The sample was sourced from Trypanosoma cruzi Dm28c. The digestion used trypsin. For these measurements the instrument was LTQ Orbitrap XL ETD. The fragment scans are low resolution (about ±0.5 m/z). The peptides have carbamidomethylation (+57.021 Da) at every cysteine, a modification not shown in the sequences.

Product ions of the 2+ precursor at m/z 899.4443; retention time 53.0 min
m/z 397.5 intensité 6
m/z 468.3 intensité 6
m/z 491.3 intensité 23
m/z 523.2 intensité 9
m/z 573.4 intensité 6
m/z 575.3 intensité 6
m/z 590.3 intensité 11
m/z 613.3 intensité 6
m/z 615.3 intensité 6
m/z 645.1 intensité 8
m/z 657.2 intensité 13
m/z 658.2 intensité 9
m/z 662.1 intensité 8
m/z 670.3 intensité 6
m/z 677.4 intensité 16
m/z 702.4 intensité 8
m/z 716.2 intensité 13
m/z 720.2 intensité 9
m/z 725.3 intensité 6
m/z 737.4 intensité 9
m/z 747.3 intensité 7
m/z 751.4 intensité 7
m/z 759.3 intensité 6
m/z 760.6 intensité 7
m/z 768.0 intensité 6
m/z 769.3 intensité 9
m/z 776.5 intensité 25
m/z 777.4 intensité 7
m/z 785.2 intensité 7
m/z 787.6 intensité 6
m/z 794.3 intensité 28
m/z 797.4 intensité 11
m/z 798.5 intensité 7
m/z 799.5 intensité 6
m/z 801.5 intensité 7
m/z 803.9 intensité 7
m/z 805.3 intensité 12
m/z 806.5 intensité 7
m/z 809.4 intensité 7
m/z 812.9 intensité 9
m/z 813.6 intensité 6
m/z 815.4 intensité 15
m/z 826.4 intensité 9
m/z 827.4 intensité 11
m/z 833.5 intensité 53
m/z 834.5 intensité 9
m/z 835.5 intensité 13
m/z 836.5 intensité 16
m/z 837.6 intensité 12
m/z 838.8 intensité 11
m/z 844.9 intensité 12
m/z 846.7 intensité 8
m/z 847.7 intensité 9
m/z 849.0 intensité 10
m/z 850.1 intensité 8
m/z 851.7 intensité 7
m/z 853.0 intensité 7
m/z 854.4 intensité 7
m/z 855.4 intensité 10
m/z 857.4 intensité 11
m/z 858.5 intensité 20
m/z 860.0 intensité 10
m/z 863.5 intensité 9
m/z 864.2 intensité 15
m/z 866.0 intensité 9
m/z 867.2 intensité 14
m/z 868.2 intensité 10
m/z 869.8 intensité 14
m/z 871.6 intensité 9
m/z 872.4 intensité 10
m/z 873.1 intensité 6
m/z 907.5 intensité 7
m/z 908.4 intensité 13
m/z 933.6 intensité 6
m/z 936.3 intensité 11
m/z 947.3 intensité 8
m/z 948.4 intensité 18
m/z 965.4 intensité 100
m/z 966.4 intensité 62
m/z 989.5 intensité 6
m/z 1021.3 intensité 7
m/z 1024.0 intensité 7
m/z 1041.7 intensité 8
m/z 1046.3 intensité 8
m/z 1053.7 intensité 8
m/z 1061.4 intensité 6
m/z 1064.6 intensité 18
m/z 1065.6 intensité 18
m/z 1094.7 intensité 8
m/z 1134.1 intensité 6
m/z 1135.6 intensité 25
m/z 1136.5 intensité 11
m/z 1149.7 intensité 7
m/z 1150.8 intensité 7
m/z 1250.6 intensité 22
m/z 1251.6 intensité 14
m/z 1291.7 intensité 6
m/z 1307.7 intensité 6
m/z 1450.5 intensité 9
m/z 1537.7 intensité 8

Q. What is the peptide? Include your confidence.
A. {"M(+15.99)LSSLDAVGNGFVNTTR": "99%"}

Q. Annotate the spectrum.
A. y(4) 491.3, y(5) 590.3, y(6) 737.4, y(7) 794.3, y(8) 908.4, y(9) 965.4, y(10) 1064.6, y(11) 1135.6, y(12) 1250.6, y(14) 1450.5, y(15) 1537.7, y(15)++ 769.3, b(8) 833.5, b(11) 1061.4, b(13) 1307.7, y(5)-NH3 573.4, y(9)-H2O 947.3, y(9)-NH3 948.4, b(6)-H2O 645.1, b(7)-H2O 716.2, b(8)-H2O 815.4, b(9)-H2O 872.4, b(8) isotope 834.5, y(9) isotope 966.4, y(11) isotope 1136.5, y(12) isotope 1251.6

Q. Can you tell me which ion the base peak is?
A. The ion y(9) gives the peak at m/z 965.4; it corresponds to the last 9 residues (GNGFVNTTR), charge 1+.

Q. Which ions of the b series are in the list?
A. b8, b11 and b13.

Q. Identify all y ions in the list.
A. y4, y5, y6, y7, y8, y9, y10, y11, y12, y14 and y15.

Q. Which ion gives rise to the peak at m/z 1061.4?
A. m/z 1061.4 is identified as b(11), representing the first 11 residues (MLSSLDAVGNG), charge 1+.